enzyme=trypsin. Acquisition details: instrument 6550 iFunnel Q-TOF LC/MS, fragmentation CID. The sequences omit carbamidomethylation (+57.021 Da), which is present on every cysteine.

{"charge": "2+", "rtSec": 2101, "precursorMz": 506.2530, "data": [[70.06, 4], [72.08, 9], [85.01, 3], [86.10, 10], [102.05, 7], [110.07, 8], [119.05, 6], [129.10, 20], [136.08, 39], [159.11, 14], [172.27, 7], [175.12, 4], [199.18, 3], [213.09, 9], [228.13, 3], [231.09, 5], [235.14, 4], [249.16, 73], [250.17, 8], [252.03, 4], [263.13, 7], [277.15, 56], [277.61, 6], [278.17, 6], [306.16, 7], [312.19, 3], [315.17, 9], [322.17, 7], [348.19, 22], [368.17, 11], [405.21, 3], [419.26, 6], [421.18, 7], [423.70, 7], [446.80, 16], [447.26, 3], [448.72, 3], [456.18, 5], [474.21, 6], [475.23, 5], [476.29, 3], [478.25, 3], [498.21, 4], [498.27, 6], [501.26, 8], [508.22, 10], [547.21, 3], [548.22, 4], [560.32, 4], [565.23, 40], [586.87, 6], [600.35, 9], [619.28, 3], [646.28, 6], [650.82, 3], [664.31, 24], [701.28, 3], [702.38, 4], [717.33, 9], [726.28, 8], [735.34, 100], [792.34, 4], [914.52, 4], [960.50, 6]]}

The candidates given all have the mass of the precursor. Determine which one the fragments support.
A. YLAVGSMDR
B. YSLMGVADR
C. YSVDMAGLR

A; YLAVGSMDR. Matched b and y ions by option: 10 for A, 1 for B and 1 for C.

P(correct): 0.99
Peak annotations: 72.08 = Imm-V; 86.10 = Imm-L/I; 136.08 = Imm-Y; 175.12 = y1; 228.13 = int AVG; 249.16 = a2; 277.15 = b2; 348.19 = b3; 368.17 = y7^2+; 421.18 = y3; 447.26 = b4; 508.22 = y4; 548.22 = y5-NH3; 565.23 = y5; 646.28 = y6-H2O; 664.31 = y6; 717.33 = y7-H2O; 735.34 = y7